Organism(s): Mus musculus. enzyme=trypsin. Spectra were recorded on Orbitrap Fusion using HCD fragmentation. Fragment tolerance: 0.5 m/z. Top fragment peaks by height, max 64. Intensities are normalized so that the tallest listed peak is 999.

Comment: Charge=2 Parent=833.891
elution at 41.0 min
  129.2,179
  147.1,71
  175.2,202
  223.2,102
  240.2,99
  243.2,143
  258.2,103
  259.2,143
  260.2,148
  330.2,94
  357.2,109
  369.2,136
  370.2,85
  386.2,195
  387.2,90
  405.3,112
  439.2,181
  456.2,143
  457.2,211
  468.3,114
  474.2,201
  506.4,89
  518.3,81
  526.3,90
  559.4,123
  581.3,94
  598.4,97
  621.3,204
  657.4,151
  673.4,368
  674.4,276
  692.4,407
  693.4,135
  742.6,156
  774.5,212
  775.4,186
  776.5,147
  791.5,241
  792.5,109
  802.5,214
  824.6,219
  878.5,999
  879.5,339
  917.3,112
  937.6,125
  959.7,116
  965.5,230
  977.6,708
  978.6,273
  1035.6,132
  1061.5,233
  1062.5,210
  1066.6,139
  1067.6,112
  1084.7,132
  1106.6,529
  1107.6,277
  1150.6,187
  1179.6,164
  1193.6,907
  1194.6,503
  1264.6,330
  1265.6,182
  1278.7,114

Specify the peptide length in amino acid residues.
Number of residues: 17.

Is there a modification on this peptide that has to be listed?
No modifications to list.

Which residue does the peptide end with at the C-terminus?
R, arginine.

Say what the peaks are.
175.2 is y1, 386.2 is b5-NH3, 405.3 is y3, 456.2 is b6-H2O, 457.2 is b6-NH3, 474.2 is b6, 518.3 is y4, 621.3 is y5, 673.4 is b8-NH3, 692.4 is y6, 693.4 is y6 M+1, 791.5 is y7, 792.5 is y7 M+1, 878.5 is y8, 879.5 is y8 M+1, 977.6 is y9, 978.6 is y9 M+1, 1106.6 is y10, 1107.6 is y10 M+1, 1193.6 is y11, 1194.6 is y11 M+1, 1264.6 is y12, 1265.6 is y12 M+1

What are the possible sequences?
{"GSSGNASEVSVACLTER": "almost certain"}